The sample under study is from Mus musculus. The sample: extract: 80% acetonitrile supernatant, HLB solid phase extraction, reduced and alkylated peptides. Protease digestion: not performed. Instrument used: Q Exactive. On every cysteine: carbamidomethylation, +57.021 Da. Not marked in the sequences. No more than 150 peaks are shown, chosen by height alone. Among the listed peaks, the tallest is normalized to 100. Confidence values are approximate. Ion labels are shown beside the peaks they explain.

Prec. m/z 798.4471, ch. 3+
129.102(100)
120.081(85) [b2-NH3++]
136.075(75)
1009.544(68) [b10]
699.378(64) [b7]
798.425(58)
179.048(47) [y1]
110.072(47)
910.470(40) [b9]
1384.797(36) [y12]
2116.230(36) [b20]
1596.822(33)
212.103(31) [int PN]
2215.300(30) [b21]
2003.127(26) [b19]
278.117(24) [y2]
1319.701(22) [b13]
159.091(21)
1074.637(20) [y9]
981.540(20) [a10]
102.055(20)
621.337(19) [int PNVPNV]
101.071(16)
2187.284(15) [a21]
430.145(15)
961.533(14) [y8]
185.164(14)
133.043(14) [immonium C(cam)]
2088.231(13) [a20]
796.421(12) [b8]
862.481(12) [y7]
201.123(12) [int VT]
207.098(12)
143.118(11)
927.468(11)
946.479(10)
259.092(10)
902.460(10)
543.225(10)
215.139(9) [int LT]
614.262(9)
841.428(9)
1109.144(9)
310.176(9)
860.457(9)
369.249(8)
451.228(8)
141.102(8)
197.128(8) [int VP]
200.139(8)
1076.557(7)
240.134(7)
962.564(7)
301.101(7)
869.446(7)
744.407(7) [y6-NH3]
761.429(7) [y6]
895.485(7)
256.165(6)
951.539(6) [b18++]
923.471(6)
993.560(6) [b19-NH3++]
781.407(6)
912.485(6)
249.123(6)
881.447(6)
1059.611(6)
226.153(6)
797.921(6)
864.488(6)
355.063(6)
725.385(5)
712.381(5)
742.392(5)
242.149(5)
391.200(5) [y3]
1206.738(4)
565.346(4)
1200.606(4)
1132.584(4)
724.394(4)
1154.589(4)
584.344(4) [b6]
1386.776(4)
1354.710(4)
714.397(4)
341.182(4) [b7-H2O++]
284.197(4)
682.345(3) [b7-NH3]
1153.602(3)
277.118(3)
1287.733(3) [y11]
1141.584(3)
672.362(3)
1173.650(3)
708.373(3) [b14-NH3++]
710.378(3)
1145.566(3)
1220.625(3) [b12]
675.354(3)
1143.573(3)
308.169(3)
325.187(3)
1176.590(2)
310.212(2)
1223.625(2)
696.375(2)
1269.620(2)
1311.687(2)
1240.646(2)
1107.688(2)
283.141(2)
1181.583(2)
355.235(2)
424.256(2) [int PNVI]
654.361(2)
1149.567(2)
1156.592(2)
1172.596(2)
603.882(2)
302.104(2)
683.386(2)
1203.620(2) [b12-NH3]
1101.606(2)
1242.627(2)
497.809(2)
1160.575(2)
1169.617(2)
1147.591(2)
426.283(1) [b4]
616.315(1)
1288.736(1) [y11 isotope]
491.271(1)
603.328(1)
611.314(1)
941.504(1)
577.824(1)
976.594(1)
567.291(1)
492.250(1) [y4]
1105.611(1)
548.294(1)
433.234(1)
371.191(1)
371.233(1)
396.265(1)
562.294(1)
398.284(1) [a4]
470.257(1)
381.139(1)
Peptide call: RVAVSADPNVPNVIVTRLTLVC (99%)
PTMs: only the fixed ones; Elemental formula: C104H181N31O31S; Error: -2.7 ppm; Backbone bonds with an ion: 16 of 21; Source protein: Rho GDP-dissociation inhibitor 1 (Arhgdia, Q99PT1); Protein positions: 58-79; Organism: Mus musculus; Order taken from the database: R1-V4, S5-A6, R17-L18